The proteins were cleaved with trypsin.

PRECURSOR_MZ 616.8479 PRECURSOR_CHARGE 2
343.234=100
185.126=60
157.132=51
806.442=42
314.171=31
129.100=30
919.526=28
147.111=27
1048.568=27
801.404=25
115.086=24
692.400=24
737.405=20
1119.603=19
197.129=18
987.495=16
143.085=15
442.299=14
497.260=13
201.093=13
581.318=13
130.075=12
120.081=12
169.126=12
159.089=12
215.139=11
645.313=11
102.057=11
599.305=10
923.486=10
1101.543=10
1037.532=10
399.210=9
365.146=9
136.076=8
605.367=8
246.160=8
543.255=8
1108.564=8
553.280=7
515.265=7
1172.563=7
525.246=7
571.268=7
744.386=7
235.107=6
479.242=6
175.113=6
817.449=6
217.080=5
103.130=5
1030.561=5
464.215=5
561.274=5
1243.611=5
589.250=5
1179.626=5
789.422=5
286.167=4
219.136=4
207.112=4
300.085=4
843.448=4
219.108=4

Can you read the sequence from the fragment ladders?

Precursor: m/z 616.8479; charge: 2+; neutral mass: 1231.681 Da.

y series, C-terminal residue first, counted from water plus a proton (19.018):
y1 147.111: +128.093 = K
y3 343.234: +196.123 = possibly P + V
y4 442.299: +99.065 = V
y5 605.367: +163.068 = Y
y6 692.400: +87.033 = S
y7 806.442: +114.042 = N
y8 919.526: +113.084 = L/I
y9 1048.568: +129.042 = E
y10 1119.603: +71.035 = A
Taking the last y ion from MH+ leaves 113.09 = L/I

b-ion ladder, read starting at the N-terminus, from a single proton (1.007):
b2 185.126: +184.119 = possibly A + L/I
b3 314.171: +129.045 = E

Partial sequence: LAELNSYV(196.123 Da)K. Leu and Ile weigh the same, so both are written L.

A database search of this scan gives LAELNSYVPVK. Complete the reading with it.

196.123 Da is PV, whose residues add up to 196.121.
The whole peptide comes to 1231.681 Da, against 1231.681 measured.

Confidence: 99%
Fragment annotation:
Y immonium: 136.076
y1: 147.111
a2: 157.132
b2: 185.126
VP internal: 197.129
b3: 314.171
y3: 343.234
NSY internal: 365.146
y4: 442.299
NSYV internal: 464.215
y5: 605.367
y6: 692.400
y7-NH3: 789.422
y7: 806.442
y8: 919.526
y9-H2O: 1030.561
y9: 1048.568
y10: 1119.603